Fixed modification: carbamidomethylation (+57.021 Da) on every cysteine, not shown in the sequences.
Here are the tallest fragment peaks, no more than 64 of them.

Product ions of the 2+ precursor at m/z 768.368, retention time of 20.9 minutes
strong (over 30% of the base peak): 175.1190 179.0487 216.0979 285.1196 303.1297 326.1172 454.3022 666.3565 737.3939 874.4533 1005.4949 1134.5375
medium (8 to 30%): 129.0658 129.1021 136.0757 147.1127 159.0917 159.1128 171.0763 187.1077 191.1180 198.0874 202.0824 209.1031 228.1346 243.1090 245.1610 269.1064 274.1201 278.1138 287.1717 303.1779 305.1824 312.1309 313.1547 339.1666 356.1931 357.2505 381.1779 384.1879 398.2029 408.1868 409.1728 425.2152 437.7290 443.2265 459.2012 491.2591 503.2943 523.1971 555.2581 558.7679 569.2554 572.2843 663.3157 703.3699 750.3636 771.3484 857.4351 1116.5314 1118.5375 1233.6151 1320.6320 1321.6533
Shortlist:
1) TNSVEMHAYTVQR: 0.99
Modifications: none; Calculated mass: 1534.7198 Da; Explained intensity: 56%; Backbone bonds with an ion: 10 of 12; Protein: AP-1 complex subunit gamma-1 (AP1G1, O43747); Order not shown by the fragments: T1-N2, T10-V11
Peaks accounted for: imm(Y) (136.0757); int SV-CO (159.1128); y1 (175.1190); int SV (187.1077); b2-H2O (198.0874); int NS (202.0824); int HA (209.1031); b2 (216.0979); int VQ (228.1346); int MH (269.1064); b3-H2O (285.1196); b3 (303.1297); y2 (303.1779); b4-H2O (384.1879); y7++ (437.7290); y4 (503.2943); y9-H2O++ (558.7679); y5 (666.3565); y6 (737.3939); y7-NH3 (857.4351); y7 (874.4533); y8 (1005.4949); y9-H2O (1116.5314); y9 (1134.5375); y10 (1233.6151); y11 (1320.6320)

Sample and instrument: Sample species: Homo sapiens. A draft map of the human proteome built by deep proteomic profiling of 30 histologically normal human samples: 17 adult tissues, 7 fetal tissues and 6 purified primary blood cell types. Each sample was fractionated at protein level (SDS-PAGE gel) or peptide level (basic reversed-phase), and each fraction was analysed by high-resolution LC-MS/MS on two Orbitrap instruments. Sample details: clinical group: histologically normal; time: adult; material: monocytes; extract: basic reversed-phase peptide fractionation; method: basic reversed-phase fractionation, LTQ Orbitrap Elite; fraction: 20. The technique used to fragment the peptides was HCD.